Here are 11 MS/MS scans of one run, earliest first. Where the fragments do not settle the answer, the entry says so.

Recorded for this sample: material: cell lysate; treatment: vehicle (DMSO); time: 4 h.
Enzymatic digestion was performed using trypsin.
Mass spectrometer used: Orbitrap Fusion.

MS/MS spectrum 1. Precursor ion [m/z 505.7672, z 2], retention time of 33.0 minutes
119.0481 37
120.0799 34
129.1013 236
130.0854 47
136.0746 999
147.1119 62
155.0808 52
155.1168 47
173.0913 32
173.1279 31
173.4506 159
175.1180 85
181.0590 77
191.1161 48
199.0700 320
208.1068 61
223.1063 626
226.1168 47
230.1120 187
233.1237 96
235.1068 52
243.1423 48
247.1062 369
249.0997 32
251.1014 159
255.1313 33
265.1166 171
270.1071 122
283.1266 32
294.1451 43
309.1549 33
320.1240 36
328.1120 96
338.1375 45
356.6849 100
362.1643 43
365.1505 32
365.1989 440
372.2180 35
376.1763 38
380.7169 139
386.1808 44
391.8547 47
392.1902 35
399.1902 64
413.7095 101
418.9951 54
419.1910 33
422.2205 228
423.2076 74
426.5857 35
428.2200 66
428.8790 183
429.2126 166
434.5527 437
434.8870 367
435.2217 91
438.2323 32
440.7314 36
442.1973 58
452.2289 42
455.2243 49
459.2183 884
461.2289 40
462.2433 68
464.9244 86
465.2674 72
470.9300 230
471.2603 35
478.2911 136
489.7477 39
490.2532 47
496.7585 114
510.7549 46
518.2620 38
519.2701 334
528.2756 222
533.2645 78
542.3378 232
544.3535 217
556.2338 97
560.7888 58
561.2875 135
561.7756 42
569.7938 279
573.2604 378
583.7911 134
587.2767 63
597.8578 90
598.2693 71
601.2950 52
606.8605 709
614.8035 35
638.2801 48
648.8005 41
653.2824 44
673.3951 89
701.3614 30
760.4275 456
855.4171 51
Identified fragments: y1+ +K at 147.1119, y5+ at 544.3535, y6+ +E at 673.3951, y7+ +S at 760.4275, y7++ at 380.7169, y8++ +Y at 462.2433, b2+ +SY at 251.1014, y1-H2O+ at 129.1013, y1-NH3+ at 130.0854, b3-H2O+ at 320.1240, a2+ at 223.1063, precursor-H2O++ at 496.7585, immonium Y at 136.0746
Best match: SYSEGLRAK
Match probability: 0.75
Runners-up: none of these (confidence 0.25)

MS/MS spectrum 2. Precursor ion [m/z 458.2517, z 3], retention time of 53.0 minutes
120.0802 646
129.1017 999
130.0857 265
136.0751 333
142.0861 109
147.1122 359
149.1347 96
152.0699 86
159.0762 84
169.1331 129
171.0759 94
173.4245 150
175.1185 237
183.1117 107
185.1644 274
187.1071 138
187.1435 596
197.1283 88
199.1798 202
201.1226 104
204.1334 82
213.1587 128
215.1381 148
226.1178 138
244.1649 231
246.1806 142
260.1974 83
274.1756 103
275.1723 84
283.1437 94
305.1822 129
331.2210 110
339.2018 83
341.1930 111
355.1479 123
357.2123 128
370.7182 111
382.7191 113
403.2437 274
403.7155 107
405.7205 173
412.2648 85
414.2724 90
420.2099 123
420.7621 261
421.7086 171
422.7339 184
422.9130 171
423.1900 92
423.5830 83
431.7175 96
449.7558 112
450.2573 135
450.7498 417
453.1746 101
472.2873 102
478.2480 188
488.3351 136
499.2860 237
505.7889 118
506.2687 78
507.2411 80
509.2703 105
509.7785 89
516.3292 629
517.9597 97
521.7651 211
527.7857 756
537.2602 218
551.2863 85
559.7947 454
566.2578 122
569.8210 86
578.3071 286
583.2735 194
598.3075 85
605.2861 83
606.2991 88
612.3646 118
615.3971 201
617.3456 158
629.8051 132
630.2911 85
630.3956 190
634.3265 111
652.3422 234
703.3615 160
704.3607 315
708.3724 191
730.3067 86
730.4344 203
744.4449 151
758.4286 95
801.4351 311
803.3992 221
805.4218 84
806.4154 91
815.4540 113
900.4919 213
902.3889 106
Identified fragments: -
Best match: not identified

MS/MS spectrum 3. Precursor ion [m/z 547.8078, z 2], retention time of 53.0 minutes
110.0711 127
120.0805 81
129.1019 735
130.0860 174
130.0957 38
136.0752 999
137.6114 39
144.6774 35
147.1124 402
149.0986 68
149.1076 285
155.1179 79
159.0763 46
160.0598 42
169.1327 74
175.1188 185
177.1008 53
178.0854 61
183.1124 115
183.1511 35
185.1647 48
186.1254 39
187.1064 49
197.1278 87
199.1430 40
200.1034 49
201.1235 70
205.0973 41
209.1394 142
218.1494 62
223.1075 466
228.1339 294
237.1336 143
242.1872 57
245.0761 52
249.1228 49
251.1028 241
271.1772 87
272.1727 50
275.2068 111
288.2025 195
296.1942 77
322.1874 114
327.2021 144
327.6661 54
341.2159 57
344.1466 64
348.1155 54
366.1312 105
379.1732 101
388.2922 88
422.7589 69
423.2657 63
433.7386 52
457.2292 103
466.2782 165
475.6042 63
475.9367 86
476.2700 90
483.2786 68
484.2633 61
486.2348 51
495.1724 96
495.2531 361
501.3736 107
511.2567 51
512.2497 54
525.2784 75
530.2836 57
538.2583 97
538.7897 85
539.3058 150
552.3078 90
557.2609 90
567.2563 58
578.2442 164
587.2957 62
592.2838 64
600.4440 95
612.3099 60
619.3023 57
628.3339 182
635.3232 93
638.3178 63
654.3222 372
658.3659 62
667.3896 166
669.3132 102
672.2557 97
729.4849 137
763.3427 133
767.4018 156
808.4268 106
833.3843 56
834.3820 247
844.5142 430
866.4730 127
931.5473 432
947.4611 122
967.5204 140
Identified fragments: y1+ +K at 147.1124, y2+ +K at 275.2068, y3+ +L at 388.2922, y4+ +I at 501.3736, y5+ +V at 600.4440, y6+ +E at 729.4849, y7+ +D at 844.5142, y7++ at 422.7589, y8+ +S at 931.5473, y8++ at 466.2782, b2+ +YS at 251.1028, b3+ +D at 366.1312, b4+ +E at 495.1724, y1-H2O+ at 129.1019, y1-NH3+ at 130.0860, b3-H2O+ at 348.1155, a2+ at 223.1075, internal-DEV at 344.1466, internal-DEVI at 457.2292, immonium Y at 136.0752
Best match: YSDEVILKK
Match probability: 0.99
Runners-up: n/a

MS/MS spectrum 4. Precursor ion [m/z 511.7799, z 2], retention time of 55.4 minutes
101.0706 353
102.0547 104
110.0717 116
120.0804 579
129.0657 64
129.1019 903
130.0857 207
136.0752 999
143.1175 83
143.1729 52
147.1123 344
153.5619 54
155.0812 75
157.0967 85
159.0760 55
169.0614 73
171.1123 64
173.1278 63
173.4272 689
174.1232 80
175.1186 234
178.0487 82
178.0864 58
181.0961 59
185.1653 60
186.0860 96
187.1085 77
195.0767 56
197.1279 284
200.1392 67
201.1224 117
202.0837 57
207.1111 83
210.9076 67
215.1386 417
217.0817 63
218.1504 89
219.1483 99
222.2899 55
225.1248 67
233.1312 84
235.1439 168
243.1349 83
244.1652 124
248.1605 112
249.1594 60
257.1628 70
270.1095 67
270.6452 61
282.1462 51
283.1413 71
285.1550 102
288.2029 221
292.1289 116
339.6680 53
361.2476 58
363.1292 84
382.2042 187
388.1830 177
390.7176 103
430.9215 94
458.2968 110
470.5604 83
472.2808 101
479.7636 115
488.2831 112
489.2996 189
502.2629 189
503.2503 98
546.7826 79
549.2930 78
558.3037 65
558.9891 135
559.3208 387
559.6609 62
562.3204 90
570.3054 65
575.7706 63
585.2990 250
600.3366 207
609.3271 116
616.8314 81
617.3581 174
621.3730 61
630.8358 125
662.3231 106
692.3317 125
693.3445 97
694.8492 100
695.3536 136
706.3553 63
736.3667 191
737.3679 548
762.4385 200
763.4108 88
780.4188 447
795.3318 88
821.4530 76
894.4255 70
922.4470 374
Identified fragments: y1+ +K at 147.1123, y3+ +TL at 361.2476, y4+ +Q at 489.2996, y5+ +Q at 617.3581, y6+ +Y at 780.4188, y6++ at 390.7176, b2+ +EI at 243.1349, b5+ +YQQ at 662.3231, y1-H2O+ at 129.1019, y1-NH3+ at 130.0857, y4-NH3+ at 472.2808, y5-NH3+ at 600.3366, y6-NH3+ at 763.4108, y6-NH3++ at 382.2042, b2-H2O+ at 225.1248, b3-H2O+ at 388.1830, a1+ at 102.0547, a2+ at 215.1386, immonium Q at 101.0706, immonium Y at 136.0752
Best match: EIYQQTLK
Match probability: 0.75
Runners-up: none of these (confidence 0.25)

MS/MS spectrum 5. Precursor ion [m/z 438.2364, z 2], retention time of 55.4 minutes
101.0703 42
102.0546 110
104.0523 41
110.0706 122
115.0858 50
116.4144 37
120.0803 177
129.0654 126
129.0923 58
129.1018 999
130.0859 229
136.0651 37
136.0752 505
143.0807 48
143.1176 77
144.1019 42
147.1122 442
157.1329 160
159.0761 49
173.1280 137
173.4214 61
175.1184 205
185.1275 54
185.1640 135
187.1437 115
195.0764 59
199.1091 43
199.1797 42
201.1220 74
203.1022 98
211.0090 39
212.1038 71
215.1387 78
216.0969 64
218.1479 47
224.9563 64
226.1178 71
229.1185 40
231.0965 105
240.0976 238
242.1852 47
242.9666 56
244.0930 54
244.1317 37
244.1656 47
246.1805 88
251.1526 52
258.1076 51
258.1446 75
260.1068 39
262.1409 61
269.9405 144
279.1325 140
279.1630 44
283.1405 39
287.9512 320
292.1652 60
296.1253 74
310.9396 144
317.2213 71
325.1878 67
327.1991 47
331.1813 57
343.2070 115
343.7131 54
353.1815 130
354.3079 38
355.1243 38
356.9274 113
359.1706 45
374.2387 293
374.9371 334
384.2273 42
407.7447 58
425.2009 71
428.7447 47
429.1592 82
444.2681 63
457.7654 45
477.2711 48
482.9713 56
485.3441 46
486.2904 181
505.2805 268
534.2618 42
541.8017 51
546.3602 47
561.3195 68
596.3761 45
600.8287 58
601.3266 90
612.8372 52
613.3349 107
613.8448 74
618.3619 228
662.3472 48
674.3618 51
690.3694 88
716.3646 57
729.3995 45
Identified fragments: y1+ +K at 147.1122, y2+ +V at 246.1805, y3+ +A at 317.2213, y4+ +G at 374.2387, y5+ +M at 505.2805, y6+ +L at 618.3619, b2+ +EQ at 258.1076, y1-H2O+ at 129.1018, y1-NH3+ at 130.0859, y7-NH3+ at 729.3995, b2-H2O+ at 240.0976, b3-H2O+ at 353.1815, a1+ at 102.0546, internal-MGA at 260.1068, internal-MGAV at 359.1706, immonium Q at 101.0703, immonium M at 104.0523
Best match: EQLMGAVK
Match probability: 0.95
Runners-up: n/a

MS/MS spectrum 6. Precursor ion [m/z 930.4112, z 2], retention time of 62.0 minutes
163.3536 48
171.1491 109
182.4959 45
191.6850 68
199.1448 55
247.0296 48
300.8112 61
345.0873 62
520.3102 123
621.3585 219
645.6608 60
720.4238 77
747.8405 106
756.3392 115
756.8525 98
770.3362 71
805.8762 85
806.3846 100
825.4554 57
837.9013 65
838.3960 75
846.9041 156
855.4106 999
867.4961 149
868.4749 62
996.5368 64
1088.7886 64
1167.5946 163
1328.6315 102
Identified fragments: -
Best match: no peptide assigned

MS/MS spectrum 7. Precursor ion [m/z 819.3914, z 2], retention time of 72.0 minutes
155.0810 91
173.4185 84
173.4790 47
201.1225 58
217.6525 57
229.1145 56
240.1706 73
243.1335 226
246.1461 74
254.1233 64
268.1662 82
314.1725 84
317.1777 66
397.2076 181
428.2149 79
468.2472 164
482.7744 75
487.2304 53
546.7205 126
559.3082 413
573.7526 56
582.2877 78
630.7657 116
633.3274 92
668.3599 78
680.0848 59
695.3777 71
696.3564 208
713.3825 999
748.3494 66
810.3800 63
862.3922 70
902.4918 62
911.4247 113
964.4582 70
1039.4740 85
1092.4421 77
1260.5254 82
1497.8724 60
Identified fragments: y6+ at 633.3274, y7+ +D at 748.3494, y8+ +Y at 911.4247, y9+ +Q at 1039.4740, b2+ +LE at 243.1335, b5-NH3+ at 582.2877, b11-NH3+ at 1260.5254, precursor-H2O++ at 810.3800
Best match: LEIENQYDSQGVSR
Match probability: 0.90
Runners-up: n/a

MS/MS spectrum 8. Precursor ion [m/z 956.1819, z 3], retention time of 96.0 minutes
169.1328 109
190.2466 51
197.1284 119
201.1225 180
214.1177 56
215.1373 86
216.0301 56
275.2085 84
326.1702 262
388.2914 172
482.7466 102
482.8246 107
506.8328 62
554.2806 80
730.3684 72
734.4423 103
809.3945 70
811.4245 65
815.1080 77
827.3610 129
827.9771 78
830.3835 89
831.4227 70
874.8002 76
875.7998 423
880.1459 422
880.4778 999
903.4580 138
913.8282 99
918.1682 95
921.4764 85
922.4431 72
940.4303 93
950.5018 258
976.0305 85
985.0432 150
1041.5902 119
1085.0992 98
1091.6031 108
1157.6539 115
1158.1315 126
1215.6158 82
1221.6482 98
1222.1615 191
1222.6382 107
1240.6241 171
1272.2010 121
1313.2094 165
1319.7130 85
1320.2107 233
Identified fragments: y2+ +KK at 275.2085, y3+ +L at 388.2914, y13++ at 734.4423, y19++ at 1091.6031, y21++ +EM at 1221.6482, y23++ +PV at 1319.7130, y23+++ at 880.1459, b3+ +DLP at 326.1702, b5+ +VE at 554.2806, y17-NH3++ at 976.0305, a2+ at 201.1225, precursor-NH3+++ at 950.5018, y23+++ 13C at 880.4778, y23++ 13C at 1320.2107
Best match: DLPVEMTIEQKDGQIIVSRPNDLKK
Match probability: 0.90
Runners-up: n/a

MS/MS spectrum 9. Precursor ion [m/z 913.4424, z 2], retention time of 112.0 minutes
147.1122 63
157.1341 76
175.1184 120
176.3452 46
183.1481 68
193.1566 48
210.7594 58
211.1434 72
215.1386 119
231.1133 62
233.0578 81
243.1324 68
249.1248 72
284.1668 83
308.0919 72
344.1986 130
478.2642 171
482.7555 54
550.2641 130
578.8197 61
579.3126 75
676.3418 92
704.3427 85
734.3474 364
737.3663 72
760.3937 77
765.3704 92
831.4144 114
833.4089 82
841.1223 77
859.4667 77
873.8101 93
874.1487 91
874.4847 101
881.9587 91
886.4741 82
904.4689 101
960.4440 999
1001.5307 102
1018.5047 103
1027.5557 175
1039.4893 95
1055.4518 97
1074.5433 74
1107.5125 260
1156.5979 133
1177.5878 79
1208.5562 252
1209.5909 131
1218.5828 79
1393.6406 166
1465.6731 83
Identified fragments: y1+ +R at 175.1184, y4+ +PYD at 550.2641, y6+ +PS at 734.3474, y8+ +PE at 960.4440, y9+ +F at 1107.5125, y10+ +T at 1208.5562, y12+ +GQ at 1393.6406, b2+ +FT at 249.1248, b2-H2O+ at 231.1133, b3-H2O+ at 344.1986, internal-TL at 215.1386
Best match: FTLAGQTFPEPSPYDR
Match probability: 0.99
Runners-up: n/a

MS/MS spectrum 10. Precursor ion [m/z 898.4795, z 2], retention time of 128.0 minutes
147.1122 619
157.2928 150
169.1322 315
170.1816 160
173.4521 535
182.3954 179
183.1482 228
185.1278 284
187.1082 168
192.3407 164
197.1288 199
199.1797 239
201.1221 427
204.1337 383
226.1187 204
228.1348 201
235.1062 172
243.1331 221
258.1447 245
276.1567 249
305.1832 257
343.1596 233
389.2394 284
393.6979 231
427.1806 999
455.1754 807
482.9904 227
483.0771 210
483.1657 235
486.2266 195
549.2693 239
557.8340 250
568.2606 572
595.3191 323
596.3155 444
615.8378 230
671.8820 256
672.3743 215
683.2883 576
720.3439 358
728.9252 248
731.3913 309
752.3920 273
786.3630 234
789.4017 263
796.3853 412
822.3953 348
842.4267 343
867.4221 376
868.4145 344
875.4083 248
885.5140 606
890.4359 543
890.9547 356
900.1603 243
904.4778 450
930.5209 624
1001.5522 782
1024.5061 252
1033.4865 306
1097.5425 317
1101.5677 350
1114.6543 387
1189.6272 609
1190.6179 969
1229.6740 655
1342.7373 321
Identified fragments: -
Best match: no peptide assigned

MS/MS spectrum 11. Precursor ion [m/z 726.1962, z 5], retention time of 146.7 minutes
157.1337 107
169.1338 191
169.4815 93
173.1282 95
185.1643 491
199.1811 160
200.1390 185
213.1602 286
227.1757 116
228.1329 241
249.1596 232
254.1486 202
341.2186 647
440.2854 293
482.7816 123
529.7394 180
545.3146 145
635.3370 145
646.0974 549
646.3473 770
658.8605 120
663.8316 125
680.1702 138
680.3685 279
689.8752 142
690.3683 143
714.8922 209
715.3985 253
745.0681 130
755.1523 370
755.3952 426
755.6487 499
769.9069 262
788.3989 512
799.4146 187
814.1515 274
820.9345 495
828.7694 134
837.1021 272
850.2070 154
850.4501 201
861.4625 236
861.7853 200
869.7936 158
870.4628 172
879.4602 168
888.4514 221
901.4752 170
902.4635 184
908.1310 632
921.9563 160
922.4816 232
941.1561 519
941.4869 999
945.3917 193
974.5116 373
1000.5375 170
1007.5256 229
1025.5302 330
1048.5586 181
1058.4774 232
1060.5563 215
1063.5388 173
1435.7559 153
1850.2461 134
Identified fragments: y5+ at 545.3146, y8+ +EVD at 888.4514, y13++ at 714.8922, y15++ +PD at 820.9345, y23+++ at 869.7936, y24+++ +D at 908.1310, y25+++ +V at 941.1561, y28+++ +GPV at 1025.5302, b2+ +IV at 213.1602, b3+ +Q at 341.2186, b4+ +V at 440.2854, a2+ at 185.1643, internal-GPV at 254.1486, y13++ 13C at 715.3985, y25+++ 13C at 941.4869
Best match: IVQVLGPVVDVLFEHNNLPDIKDALEVDNAGKR
Match probability: 0.90
Runners-up: n/a